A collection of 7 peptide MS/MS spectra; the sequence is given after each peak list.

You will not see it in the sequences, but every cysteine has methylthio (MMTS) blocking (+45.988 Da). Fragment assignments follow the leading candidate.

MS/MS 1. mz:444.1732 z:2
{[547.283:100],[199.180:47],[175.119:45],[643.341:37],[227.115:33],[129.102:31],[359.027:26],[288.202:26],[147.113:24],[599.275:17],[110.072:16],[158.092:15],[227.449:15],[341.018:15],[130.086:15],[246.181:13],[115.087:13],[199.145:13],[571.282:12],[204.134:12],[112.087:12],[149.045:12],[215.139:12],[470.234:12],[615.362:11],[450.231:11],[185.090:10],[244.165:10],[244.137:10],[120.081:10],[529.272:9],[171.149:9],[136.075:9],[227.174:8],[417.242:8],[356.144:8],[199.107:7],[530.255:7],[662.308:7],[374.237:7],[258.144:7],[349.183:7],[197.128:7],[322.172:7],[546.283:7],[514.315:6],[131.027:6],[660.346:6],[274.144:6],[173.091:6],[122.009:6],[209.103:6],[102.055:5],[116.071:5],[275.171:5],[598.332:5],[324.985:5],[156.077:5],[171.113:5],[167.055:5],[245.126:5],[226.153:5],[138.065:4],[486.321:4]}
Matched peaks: 147.113 is y1 +K | 204.134 is y2 +G | 129.102 is y1-H2O | 130.086 is y1-NH3 | 122.009 is a1 | 120.081 is immonium F
What it could be:
1. CNFTGDGK | fairly confident
Bond coverage: 2 of 7
Neutral mass: 886.332 Da

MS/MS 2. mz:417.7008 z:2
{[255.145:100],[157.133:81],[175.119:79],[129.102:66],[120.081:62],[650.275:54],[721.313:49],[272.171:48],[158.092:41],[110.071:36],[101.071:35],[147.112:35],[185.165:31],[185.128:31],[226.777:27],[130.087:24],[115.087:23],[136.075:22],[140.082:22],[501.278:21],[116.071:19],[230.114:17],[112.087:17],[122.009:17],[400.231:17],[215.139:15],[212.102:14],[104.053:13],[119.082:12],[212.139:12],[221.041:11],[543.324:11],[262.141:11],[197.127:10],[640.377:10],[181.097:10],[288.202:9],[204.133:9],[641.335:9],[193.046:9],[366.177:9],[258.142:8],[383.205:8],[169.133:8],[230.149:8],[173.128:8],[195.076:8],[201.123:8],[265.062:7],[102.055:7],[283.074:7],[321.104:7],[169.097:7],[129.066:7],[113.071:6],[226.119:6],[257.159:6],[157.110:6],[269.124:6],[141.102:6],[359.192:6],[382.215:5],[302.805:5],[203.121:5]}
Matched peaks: 175.119 is y1 +R | 272.171 is y2 +P | 400.231 is y3 +Q | 501.278 is y4 +T | 650.275 is y5 +C | 721.313 is y6 +A | 185.128 is b2 +IA | 157.110 is y1-H2O | 158.092 is y1-NH3 | 255.145 is y2-NH3 | 383.205 is y3-NH3 | 157.133 is a2 | 193.046 is int AC-CO | 212.102 is int TQ-H2O | 221.041 is int AC | 226.119 is int QP | 230.114 is int TQ | 101.071 is immonium Q | 112.087 is immonium R-NH3
What it could be:
1. IACTQPR | confident
Bond coverage: 6 of 6
Neutral mass: 833.387 Da

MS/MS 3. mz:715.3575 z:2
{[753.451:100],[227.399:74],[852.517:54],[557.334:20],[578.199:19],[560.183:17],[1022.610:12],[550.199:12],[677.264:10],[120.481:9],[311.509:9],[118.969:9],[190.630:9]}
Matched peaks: 557.334 is y5 | 753.451 is y7 +PV | 852.517 is y8 +V | 1022.610 is y10 +GI | 578.199 is b5 | 677.264 is b6 +V | 560.183 is b5-H2O | 550.199 is a5
What it could be:
1. ECEGIVPVPLAEK | fairly confident
Bond coverage: 4 of 12
Neutral mass: 1428.700 Da

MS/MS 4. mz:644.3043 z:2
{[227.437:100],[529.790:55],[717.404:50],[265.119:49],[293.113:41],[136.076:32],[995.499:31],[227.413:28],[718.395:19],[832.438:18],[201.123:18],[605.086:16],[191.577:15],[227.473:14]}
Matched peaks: 717.404 is y6 | 832.438 is y7 +D | 995.499 is y8 +Y | 293.113 is b2 +YE | 265.119 is a2 | 136.076 is immonium Y
What it could be:
1. YEYDPNFAIR | fairly confident
Bond coverage: 3 of 9
Neutral mass: 1286.594 Da

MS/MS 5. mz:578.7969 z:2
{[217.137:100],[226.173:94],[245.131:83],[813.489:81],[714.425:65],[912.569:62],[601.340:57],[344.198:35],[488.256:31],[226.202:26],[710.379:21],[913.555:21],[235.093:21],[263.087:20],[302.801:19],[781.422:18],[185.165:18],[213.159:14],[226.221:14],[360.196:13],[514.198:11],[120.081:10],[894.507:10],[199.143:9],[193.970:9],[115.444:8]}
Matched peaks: 710.379 is y6 | 781.422 is y7 +A | 894.507 is y8 +L | 263.087 is b2 +CL | 235.093 is a2
What it could be:
1. CLLASTYLAR | fairly confident
Bond coverage: 3 of 9
Neutral mass: 1155.579 Da

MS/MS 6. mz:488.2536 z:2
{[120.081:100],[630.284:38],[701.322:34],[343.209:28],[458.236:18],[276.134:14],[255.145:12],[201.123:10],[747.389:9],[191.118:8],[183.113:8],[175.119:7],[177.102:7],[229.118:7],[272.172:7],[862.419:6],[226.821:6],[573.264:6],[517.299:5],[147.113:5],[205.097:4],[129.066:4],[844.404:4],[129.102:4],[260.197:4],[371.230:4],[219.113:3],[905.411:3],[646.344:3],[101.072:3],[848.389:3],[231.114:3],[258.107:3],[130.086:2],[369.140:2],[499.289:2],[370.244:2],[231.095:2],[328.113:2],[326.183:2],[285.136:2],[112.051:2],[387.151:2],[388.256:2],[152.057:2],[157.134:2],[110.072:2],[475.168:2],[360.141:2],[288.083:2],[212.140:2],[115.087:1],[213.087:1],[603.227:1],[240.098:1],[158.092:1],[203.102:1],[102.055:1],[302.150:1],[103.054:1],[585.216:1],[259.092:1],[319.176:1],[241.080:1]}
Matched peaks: 147.113 is y1 +K | 260.197 is y2 +L | 388.256 is y3 +Q | 517.299 is y4 +E | 646.344 is y5 +E | 747.389 is y6 +T | 862.419 is y7 +D | 229.118 is b2 +LD | 129.102 is y1-H2O | 130.086 is y1-NH3 | 370.244 is y3-H2O | 371.230 is y3-NH3 | 499.289 is y4-H2O | 844.404 is y7-H2O | 201.123 is a2 | 101.072 is immonium Q | 102.055 is immonium E
What it could be:
1. LDTEEQLK | fairly confident
Bond coverage: 7 of 7
Neutral mass: 974.493 Da

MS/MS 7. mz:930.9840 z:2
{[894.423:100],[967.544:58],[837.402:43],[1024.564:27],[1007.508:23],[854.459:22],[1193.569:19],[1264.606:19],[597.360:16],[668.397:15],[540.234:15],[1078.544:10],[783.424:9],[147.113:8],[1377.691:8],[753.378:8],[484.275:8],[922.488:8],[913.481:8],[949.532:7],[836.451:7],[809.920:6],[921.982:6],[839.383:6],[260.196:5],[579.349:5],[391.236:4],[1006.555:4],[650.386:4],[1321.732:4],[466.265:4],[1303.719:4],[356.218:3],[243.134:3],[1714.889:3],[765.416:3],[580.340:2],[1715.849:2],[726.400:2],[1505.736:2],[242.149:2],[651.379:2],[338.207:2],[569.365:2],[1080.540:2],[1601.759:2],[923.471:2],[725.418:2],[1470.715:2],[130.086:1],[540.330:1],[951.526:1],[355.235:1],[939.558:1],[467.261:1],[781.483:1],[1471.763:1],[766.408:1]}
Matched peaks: 147.113 is y1 +K | 260.196 is y2 +L | 391.236 is y3 +M | 540.234 is y4 +C | 837.402 is y7 +PSI | 894.423 is y8 +G | 1007.508 is y9 +L | 1078.544 is y10 +A | 1193.569 is y11 +D | 1264.606 is y12 +A | 1377.691 is y13 +L | 1505.736 is y14 +Q | 753.378 is y14^2+ | 809.920 is y15^2+ +L | 243.134 is b2 +EL | 356.218 is b3 +L | 484.275 is b4 +Q | 597.360 is b5 +L | 668.397 is b6 +A | 783.424 is b7 +D | 854.459 is b8 +A | 967.544 is b9 +L | 1024.564 is b10 +G | 1321.732 is b13 +PSI | 1601.759 is b15 +CM | 130.086 is y1-NH3 | 338.207 is b3-H2O | 466.265 is b4-H2O | 579.349 is b5-H2O | 650.386 is b6-H2O | 765.416 is b7-H2O | 836.451 is b8-H2O | 949.532 is b9-H2O | 1006.555 is b10-H2O | 1303.719 is b13-H2O | 569.365 is a5 | 921.982 is precursor-H2O^2+ | 242.149 is int LQ | 355.235 is int LLQ | 922.488 is precursor-H2O^2+ isotope
What it could be:
1. ELLQLADALGPSICMLK | confident
Bond coverage: 13 of 16
Neutral mass: 1859.953 Da

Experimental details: Material from Homo sapiens was analysed. Sample details: strain: HEK293T; material: whole-cell lysate; extract: none (whole-cell digest); pool: Control-PEROXO and HA-PEROXO cells combined, high pH fractionated. Proteolytic enzyme: trypsin. Run on Q Exactive HF-X.